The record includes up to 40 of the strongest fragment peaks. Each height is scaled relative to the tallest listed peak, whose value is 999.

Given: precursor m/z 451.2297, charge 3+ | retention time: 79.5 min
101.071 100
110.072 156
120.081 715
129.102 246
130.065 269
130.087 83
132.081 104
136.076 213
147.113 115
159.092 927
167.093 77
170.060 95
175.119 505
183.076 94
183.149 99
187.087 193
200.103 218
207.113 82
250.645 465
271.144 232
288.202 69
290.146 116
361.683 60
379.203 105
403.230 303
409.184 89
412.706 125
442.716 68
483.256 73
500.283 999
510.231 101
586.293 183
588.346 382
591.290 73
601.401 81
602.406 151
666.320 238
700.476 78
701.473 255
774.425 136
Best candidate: VDH[Carbamidomethyl]TVGWPLDR
Est. probability: 50%
Also possible: [Carbamidomethyl]-VDHTVGWPLDR - 20%; VD[Carbamidomethyl]HTVGWPLDR - 5%; other - 25%
Positional isomers that this scan does not fully resolve.
Identified fragments, assuming the first: {"110.072": "H immonium", "159.092": "W immonium", "175.119": "y1+", "250.645": "y4++", "290.146": "y2+", "403.230": "y3+", "409.184": "b3+", "483.256": "y4-NH3+", "500.283": "y4+", "510.231": "b4+", "591.290": "b5-H2O+", "666.320": "b6+"}

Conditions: This one is from Mus musculus. Sample conditions: genotype: wild type; material: heart; extract: integral membrane fraction (carbonate-extracted); time: adult. The protease here was trypsin.